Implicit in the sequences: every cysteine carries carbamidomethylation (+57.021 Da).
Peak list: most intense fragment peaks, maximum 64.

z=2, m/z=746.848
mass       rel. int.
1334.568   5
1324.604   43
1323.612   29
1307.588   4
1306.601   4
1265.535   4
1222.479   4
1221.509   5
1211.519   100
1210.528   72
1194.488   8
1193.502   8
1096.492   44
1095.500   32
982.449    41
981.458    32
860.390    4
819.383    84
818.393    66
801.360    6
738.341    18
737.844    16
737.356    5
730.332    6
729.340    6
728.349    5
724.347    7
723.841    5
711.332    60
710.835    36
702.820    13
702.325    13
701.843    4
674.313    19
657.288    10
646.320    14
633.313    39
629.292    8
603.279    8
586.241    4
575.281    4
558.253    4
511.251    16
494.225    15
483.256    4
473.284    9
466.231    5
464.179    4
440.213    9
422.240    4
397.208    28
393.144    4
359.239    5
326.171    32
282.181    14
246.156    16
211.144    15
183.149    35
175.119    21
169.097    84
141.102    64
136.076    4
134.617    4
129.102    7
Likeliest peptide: APIDNYAN(deam)CNLAR
Reliability: 75%
Other possibilities: APIDNYANCNLAR picked at isotope +1, 15%
Precursor neutral mass: 1491.681 Da
Labelled peaks (top candidate):
* 136.076 = immonium Y
* 141.102 = a2
* 169.097 = b2
* 175.119 = y1
* 183.149 = int PI-CO
* 211.144 = int PI
* 246.156 = y2
* 282.181 = b3
* 326.171 = int PID
* 359.239 = y3
* 397.208 = b4
* 440.213 = int PIDN
* 464.179 = int DNYA
* 473.284 = y4
* 483.256 = a5
* 494.225 = b5-NH3
* 511.251 = b5
* 603.279 = int PIDNY
* 633.313 = y5
* 646.320 = a6
* 657.288 = b6-NH3
* 674.313 = b6
* 702.325 = y12-H2O++
* 702.820 = y12-NH3++
* 711.332 = y12++
* 737.844 = parent-H2O++
* 738.341 = parent-NH3++
* 819.383 = y7
* 860.390 = b8
* 982.449 = y8
* 1096.492 = y9
* 1193.502 = y10-H2O
* 1194.488 = y10-NH3
* 1211.519 = y10
* 1306.601 = y11-H2O
* 1307.588 = y11-NH3
* 1324.604 = y11

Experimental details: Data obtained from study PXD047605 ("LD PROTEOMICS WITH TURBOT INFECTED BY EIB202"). Sample: Scophthalmus maximus. Sample conditions: material: liver lipid droplets; time: 48 hours post-injection; treatment: PBS injection (control). Digest: trypsin. Spectra were acquired by HCD fragmentation; the instrument was Q Exactive HF.